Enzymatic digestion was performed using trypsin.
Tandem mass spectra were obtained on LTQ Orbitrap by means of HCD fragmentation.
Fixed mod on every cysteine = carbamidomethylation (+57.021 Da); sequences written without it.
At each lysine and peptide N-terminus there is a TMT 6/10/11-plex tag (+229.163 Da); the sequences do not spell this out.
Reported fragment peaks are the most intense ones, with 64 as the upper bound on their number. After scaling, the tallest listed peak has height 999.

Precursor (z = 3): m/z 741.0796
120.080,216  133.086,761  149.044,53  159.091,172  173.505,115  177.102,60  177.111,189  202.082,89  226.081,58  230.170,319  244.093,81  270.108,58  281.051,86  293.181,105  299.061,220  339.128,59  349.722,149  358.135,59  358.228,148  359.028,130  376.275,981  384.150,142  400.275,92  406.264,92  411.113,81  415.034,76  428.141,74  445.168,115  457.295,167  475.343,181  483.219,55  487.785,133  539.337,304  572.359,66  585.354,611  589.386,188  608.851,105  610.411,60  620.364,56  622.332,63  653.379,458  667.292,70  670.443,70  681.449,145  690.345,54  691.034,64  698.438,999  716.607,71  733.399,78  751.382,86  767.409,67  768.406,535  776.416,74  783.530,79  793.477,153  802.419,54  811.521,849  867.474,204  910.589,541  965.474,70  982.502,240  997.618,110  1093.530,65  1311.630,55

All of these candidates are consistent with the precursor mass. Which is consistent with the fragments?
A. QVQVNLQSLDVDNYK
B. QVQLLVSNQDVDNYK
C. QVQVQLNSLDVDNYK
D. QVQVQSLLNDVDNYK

Choose B, QVQLLVSNQDVDNYK. The b and y ions that match come to 9 for A, 14 for B, 9 for C and 9 for D.

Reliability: 99%
Identified fragments:
202.082,int. SN
230.170,intact tag
244.093,int. QD
358.135,int. NQD
358.228,b1
376.275,y1
445.168,int. SNQD
457.295,b2
539.337,y2
585.354,b3
653.379,y3
670.443,a4
698.438,b4
751.382,y4-17
768.406,y4
783.530,a5
811.521,b5
867.474,y5
910.589,b6
965.474,y6-17
982.502,y6
997.618,b7
1093.530,y7-17
1311.630,y9